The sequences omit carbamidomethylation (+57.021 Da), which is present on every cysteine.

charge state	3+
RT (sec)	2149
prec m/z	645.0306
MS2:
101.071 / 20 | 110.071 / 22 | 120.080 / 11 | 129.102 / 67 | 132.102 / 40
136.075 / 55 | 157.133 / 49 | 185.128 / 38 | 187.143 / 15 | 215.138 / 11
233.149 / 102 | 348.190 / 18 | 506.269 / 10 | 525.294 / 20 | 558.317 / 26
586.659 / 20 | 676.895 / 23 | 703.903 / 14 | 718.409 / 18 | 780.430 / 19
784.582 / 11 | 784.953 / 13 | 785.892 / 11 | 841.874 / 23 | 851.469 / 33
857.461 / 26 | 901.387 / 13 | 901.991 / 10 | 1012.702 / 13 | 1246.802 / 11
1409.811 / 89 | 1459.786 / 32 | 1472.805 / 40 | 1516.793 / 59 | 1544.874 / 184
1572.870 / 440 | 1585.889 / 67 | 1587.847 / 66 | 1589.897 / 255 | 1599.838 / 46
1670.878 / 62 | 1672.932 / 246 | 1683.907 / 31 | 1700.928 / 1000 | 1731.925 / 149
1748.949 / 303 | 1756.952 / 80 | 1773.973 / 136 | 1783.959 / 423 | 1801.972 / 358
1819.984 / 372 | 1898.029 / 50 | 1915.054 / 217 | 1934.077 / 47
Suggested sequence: IAYLVGRKRSHAGYQTI (0.99)
Monoisotopic mass: 1932.0694 Da | Error: +0.3 ppm | Explained intensity: 77% | Backbone bonds with an ion: 9 of 16 | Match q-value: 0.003 | Protein match: Lysosome-associated membrane glycoprotein 1 (LAMP1, P11279) | Measured neutral mass: 1932.070 Da | Residues whose order the peaks leave open: V5-A12
Fragment annotation: 1700.928 [b15], 1572.870 [b14], 1783.959 [b16-H2O], 1819.984 [y16], 1801.972 [b16], 1748.949 [y15], 1672.932 [a15], 1544.874 [a14], 1731.925 [y15-NH3], 1773.973 [a16], 233.149 [y2], 1409.811 [b13], 1585.889 [y14], 136.075 [Y immonium], 157.133 [a2], 132.102 [y1], 1472.805 [y13], 185.128 [b2], 1683.907 [b15-NH3], 676.895 [b12 2+], 110.071 [H immonium], 101.071 [Q immonium], 348.190 [b3], 215.138 [y2-H2O], 901.991 [y16-NH3 2+]

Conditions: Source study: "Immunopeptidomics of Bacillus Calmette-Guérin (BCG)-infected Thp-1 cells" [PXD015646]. Conditions of this sample: organism: Homo sapiens infected with Mycobacterium bovis BCG; strain: THP-1; material: macrophage-like cells (PMA-differentiated); treatment: infection with BCG-GFP; extract: HLA class I-bound peptides (W6/32 immunoprecipitation); fraction: pooled even HPLC fractions. Digestion protocol: none (no protease). MS/MS acquired on Orbitrap Fusion Lumos.